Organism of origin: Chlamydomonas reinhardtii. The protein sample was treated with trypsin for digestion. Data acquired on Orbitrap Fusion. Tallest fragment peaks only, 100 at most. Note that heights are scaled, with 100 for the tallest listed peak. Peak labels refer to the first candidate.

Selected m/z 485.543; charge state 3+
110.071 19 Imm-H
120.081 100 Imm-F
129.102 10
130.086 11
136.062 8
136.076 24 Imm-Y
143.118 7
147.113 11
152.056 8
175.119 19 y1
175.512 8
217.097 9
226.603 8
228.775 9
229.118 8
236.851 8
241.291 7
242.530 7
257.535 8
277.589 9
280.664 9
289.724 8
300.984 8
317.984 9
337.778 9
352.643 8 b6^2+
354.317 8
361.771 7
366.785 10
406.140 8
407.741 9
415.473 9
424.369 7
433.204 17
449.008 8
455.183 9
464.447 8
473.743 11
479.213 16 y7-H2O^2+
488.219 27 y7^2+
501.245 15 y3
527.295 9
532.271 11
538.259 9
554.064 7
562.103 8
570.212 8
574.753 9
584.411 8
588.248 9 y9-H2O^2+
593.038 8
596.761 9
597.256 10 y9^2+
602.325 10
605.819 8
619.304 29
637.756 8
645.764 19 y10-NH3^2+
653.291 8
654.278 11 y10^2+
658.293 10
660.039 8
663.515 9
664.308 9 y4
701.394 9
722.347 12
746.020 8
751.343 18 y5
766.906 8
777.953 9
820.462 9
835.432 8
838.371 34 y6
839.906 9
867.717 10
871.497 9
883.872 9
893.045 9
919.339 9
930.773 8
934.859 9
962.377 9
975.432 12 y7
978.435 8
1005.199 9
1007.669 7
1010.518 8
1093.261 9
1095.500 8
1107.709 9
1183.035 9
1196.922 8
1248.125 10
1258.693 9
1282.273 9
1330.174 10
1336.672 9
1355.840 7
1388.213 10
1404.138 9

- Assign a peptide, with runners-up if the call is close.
  FNSMHSSYYYR (almost certain)